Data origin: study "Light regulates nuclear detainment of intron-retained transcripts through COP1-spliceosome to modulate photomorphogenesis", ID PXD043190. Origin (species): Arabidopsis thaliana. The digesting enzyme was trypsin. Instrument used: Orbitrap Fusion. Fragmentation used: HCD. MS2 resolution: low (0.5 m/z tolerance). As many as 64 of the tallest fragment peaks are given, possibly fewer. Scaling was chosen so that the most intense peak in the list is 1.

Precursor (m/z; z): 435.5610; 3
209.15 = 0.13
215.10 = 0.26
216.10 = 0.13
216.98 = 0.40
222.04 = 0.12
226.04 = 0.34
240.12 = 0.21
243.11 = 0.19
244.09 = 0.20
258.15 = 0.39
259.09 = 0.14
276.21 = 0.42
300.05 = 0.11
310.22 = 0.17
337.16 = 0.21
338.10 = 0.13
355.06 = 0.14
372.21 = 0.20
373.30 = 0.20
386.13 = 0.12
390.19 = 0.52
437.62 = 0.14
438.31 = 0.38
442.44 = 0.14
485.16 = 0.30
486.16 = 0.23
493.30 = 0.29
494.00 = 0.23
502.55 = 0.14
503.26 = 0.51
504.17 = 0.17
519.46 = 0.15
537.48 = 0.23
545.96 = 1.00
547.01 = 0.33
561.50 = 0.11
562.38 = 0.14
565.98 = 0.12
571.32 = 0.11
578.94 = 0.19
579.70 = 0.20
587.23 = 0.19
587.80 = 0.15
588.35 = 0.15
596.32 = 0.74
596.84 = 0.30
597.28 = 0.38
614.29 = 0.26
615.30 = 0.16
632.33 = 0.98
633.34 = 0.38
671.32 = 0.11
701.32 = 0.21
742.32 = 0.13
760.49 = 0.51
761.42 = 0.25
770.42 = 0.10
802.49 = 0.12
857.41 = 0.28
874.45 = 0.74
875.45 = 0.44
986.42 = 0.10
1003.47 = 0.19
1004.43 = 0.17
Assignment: LTSENKELNEK, very high
PTMs: none
Error: -0.6 ppm
Explained intensity: 51%
Measured neutral mass: 1303.661 Da
Order not shown by the fragments: none
Explained peaks:
b2 215.10
y2-18 258.15
y2 276.21
b6^2 337.16
y3 390.19
y8^2 502.55
y4 503.26
y4 isotope 504.17
y9^2 545.96
b10^2 579.70
y10^2 596.32
y5 632.33
y5 isotope 633.34
y6 760.49
y6 isotope 761.42
b7 802.49
y7-17 857.41
y7 874.45
y7 isotope 875.45
y8-17 986.42
y8 1003.47